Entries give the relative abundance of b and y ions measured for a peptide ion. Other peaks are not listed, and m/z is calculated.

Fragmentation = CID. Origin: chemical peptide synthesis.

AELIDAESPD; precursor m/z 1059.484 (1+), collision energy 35
427.255 ... 30 [b4]
518.209 ... 10 [y5]
542.282 ... 70 [b5]
613.319 ... 60 [b6]
633.236 ... 50 [y6]
742.362 ... 280 [b7]
746.320 ... 30 [y7]
829.394 ... 1000 [b8]
859.404 ... 20 [y8]
926.447 ... 130 [b9]
988.447 ... 10 [y9]

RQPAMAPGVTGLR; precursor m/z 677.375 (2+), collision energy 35
285.167 ... 120 [b2]
288.203 ... 30 [y2]
328.171 ... 70 [b6++]
345.224 ... 30 [y3]
350.211 ... 20 [y7++]
382.220 ... 20 [b3]
385.730 ... 50 [y8++]
405.208 ... 30 [b8++]
446.272 ... 50 [y4]
451.250 ... 20 [y9++]
453.257 ... 30 [b4]
486.768 ... 20 [y10++]
505.266 ... 170 [b10++]
533.777 ... 70 [b11++]
535.295 ... 80 [y11++]
545.341 ... 80 [y5]
584.297 ... 220 [b5]
590.319 ... 200 [b12++]
599.324 ... 120 [y12++]
602.362 ... 130 [y6]
655.334 ... 920 [b6]
699.415 ... 260 [y7]
752.387 ... 40 [b7]
770.452 ... 160 [y8]
809.409 ... 110 [b8]
901.492 ... 80 [y9]
908.477 ... 240 [b9]
972.530 ... 50 [y10]
1009.525 ... 140 [b10]
1066.546 ... 150 [b11]
1069.582 ... 1000 [y11]
1179.630 ... 320 [b12]
1197.641 ... 480 [y12]

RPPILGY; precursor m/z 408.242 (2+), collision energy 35
182.081 ... 460 [y1]
239.103 ... 720 [y2]
254.161 ... 400 [b2]
289.195 ... 30 [b5++]
317.705 ... 130 [b6++]
352.187 ... 160 [y3]
464.298 ... 280 [b4]
465.271 ... 50 [y4]
562.324 ... 390 [y5]
577.382 ... 1000 [b5]
634.404 ... 660 [b6]

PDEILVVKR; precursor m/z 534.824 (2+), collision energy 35
175.119 ... 276 [y1]
213.087 ... 259 [b2]
303.214 ... 276 [y2]
307.721 ... 34 [y5++]
342.130 ... 466 [b3]
364.263 ... 34 [y6++]
402.282 ... 414 [y3]
428.784 ... 431 [y7++]
447.768 ... 86 [b8++]
455.214 ... 396 [b4]
486.298 ... 172 [y8++]
501.351 ... 724 [y4]
568.298 ... 207 [b5]
614.435 ... 1000 [y5]
667.366 ... 155 [b6]
727.519 ... 379 [y6]
766.435 ... 207 [b7]
856.561 ... 310 [y7]
894.529 ... 207 [b8]
971.588 ... 103 [y8]

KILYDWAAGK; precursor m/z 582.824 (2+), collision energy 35
204.134 ... 40 [y2]
242.186 ... 60 [b2]
275.171 ... 40 [y3]
346.208 ... 30 [y4]
355.270 ... 50 [b3]
518.334 ... 60 [b4]
532.288 ... 350 [y5]
633.361 ... 210 [b5]
647.315 ... 150 [y6]
810.378 ... 430 [y7]
819.440 ... 20 [b6]
890.477 ... 60 [b7]
923.462 ... 1000 [y8]
961.514 ... 80 [b8]
1018.536 ... 40 [b9]
1036.546 ... 600 [y9]

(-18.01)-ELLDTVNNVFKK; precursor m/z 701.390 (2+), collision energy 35
275.208 ... 70 [y2]
338.207 ... 100 [b3]
375.219 ... 20 [y6++]
422.276 ... 230 [y3]
424.753 ... 20 [y7++]
453.234 ... 80 [b4]
475.277 ... 1000 [y8++]
521.345 ... 90 [y4]
532.790 ... 350 [y9++]
554.282 ... 370 [b5]
589.332 ... 350 [y10++]
635.388 ... 440 [y5]
653.350 ... 50 [b6]
749.430 ... 880 [y6]
767.393 ... 10 [b7]
848.499 ... 440 [y7]
881.436 ... 120 [b8]
949.547 ... 430 [y8]
980.505 ... 440 [b9]
1064.573 ... 190 [y9]
1127.573 ... 20 [b10]

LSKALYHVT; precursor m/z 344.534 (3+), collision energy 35
120.066 ... 20 [y1]
201.123 ... 20 [b2]
219.134 ... 30 [y2]
257.173 ... 30 [b5++]
329.218 ... 20 [b3]
338.705 ... 70 [b6++]
356.193 ... 10 [y3]
400.255 ... 50 [b4]
407.235 ... 100 [b7++]
416.240 ... 70 [y7++]
456.769 ... 40 [b8++]
459.756 ... 1000 [y8++]
519.256 ... 60 [y4]
703.377 ... 20 [y6]

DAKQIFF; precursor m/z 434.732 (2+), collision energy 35
166.086 ... 440 [y1]
187.071 ... 20 [b2]
313.155 ... 310 [y2]
315.166 ... 30 [b3]
352.192 ... 180 [b6++]
377.218 ... 20 [y6++]
426.239 ... 40 [y3]
443.225 ... 20 [b4]
554.297 ... 20 [y4]
556.309 ... 420 [b5]
682.392 ... 60 [y5]
703.377 ... 1000 [b6]

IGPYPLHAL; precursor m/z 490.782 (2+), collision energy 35
203.139 ... 10 [y2]
340.198 ... 30 [y3]
389.716 ... 20 [b7++]
405.729 ... 1000 [y7++]
425.235 ... 70 [b8++]
431.229 ... 60 [b4]
434.240 ... 140 [y8++]
453.282 ... 20 [y4]
550.335 ... 190 [y5]
713.398 ... 20 [y6]
778.425 ... 10 [b7]
810.451 ... 40 [y7]
849.462 ... 20 [b8]
867.472 ... 60 [y8]

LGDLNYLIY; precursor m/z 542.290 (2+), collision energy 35
171.113 ... 60 [b2]
182.081 ... 430 [y1]
286.140 ... 90 [b3]
295.165 ... 20 [y2]
399.224 ... 100 [b4]
513.267 ... 230 [b5]
571.313 ... 30 [y4]
676.330 ... 10 [b6]
685.356 ... 220 [y5]
789.414 ... 30 [b7]
798.440 ... 120 [y6]
902.498 ... 1000 [b8]
913.467 ... 300 [y7]
970.488 ... 20 [y8]